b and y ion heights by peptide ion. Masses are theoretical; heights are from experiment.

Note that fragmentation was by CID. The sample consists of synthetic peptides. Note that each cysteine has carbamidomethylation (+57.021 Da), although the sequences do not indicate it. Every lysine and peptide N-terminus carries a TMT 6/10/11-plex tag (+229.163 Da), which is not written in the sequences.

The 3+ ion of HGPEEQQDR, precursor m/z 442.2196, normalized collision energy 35
175.119 [25] = y(1)
184.118 [3] = b(1)^2
212.629 [5] = b(2)^2
261.155 [7] = b(3)^2
290.146 [14] = y(2)
325.677 [69] = b(4)^2
338.156 [3] = y(5)^2
367.229 [49] = b(1)
390.198 [71] = b(5)^2
402.678 [8] = y(6)^2
418.204 [55] = y(3)
424.251 [100] = b(2)
451.204 [14] = y(7)^2
454.227 [19] = b(6)^2
479.715 [27] = y(8)^2
518.256 [14] = b(7)^2
546.263 [36] = y(4)
575.770 [51] = b(8)^2
650.346 [12] = b(4)
675.306 [40] = y(5)
779.389 [6] = b(5)
804.348 [12] = y(6)
958.422 [1] = y(8)

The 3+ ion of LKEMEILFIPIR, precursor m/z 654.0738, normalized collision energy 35
385.256 [12] = y(3)
415.281 [47] = b(3)^2
480.801 [18] = b(4)^2
498.340 [6] = y(4)
545.323 [100] = b(5)^2
601.865 [65] = b(6)^2
645.408 [35] = y(5)
658.407 [29] = b(7)^2
731.941 [71] = b(8)^2
758.492 [35] = y(6)
788.483 [53] = b(9)^2
809.484 [18] = y(11)^2
871.576 [24] = y(7)
893.551 [18] = b(11)^2
1000.619 [12] = y(8)
1131.659 [12] = y(9)

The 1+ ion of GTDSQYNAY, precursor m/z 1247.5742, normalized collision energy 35
388.239 [3] = b(2)
503.266 [70] = b(3)
590.298 [12] = b(4)
718.357 [44] = b(5)
881.420 [45] = b(6)
995.463 [94] = b(7)
1066.500 [100] = b(8)

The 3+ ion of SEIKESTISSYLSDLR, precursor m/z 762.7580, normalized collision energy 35
288.203 [16] = y(2)
317.202 [2] = b(1)
403.230 [1] = y(3)
446.245 [5] = b(2)
458.797 [5] = b(4)^2
490.262 [4] = y(4)
523.318 [19] = b(5)^2
559.329 [3] = b(3)
566.834 [10] = b(6)^2
577.806 [4] = y(10)^2
603.346 [9] = y(5)
617.358 [17] = b(7)^2
621.322 [1] = y(11)^2
673.900 [18] = b(8)^2
685.844 [2] = y(12)^2
717.416 [15] = b(9)^2
766.409 [2] = y(6)
842.464 [15] = b(11)^2
853.441 [9] = y(7)
864.472 [7] = y(13)^2
899.006 [10] = b(12)^2
916.587 [6] = b(4)
921.015 [13] = y(14)^2
940.473 [16] = y(8)
942.522 [7] = b(13)^2
985.536 [5] = y(15)^2
1000.035 [100] = b(14)^2
1045.629 [1] = b(5)
1053.557 [5] = y(9)
1056.578 [18] = b(15)^2
1132.661 [2] = b(6)
1154.605 [4] = y(10)
1241.637 [7] = y(11)
1346.793 [2] = b(8)
1370.680 [3] = y(12)